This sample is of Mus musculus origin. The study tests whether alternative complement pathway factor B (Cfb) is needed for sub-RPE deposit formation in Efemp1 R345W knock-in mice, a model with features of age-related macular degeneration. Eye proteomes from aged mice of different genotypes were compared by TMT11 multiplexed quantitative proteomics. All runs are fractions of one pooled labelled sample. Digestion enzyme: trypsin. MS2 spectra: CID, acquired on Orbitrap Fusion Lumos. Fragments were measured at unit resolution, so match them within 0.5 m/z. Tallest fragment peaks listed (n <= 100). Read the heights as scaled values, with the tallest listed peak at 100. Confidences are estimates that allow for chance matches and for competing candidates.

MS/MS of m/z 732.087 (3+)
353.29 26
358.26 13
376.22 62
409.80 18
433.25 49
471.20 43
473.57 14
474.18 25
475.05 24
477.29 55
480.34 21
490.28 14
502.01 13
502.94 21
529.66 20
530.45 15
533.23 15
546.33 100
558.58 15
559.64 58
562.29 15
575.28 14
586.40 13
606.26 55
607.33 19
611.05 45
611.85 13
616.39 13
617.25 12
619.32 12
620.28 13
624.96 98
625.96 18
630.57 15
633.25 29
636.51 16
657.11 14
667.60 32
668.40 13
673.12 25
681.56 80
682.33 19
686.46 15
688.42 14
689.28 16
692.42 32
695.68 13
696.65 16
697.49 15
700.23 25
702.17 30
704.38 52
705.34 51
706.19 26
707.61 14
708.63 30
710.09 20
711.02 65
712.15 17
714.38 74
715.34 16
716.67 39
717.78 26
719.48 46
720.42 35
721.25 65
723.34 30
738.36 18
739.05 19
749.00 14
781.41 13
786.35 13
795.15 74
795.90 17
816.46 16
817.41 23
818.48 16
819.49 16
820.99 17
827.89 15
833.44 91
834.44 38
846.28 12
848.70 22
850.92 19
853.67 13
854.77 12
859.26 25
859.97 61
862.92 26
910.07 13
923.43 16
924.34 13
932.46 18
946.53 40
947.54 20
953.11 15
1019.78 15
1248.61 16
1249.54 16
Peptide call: [TMT6plex]-QIPHIQGNMINLETK[TMT6plex]
How sure: very strong
Share of listed intensity explained: 32%; Bond coverage: 9 of 14; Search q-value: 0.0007; Protein: Solute carrier family 15 member 2 (Slc15a2, Q9ES07); Location: 711-725; Organism: Mus musculus
Fragment matches: 624.96 (y9^2+ or b9^2+); 833.44 (y5); 681.56 (b10^2+); 795.15 (b12^2+); 376.22 (y1); 559.64 (b8^2+); 477.29 (y2); 606.26 (y3); 719.48 (y4); 471.20 (b2); 946.53 (y6 or b6); 834.44 (y5 iso1); 353.29 (b4^2+); 607.33 (y3 iso1); 738.36 (b11^2+); 409.80 (b5^2+); 1248.61 (y9 or b9); 816.46 (y5-NH3); 358.26 (b1 or y1-H2O); 910.07 (b14^2+ or y14-H2O^2+)